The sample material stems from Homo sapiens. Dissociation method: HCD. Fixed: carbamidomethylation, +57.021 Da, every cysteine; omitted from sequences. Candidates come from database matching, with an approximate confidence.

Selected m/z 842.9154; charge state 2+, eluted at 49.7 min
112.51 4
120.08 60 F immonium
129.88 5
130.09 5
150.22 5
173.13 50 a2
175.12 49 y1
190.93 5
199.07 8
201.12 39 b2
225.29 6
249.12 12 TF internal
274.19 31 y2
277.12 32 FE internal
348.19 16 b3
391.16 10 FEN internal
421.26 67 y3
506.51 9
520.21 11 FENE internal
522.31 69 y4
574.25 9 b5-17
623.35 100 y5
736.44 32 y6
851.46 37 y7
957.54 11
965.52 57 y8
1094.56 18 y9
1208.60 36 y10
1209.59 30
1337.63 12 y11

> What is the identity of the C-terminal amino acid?
Residue: arginine (R).

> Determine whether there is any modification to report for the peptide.
No, none to report.

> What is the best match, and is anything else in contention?
- SIFENENDITTFVR: 99%

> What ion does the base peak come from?
That peak, m/z 623.35, is y5: the last 5 residues (TTFVR), charge 1+.

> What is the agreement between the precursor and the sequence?
The calculated value is m/z 842.9125, and the resulting error is +3.5 ppm.

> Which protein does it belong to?
TBC1 domain family member 9 (TBC1D9, Q6ZT07), residues 103 to 116.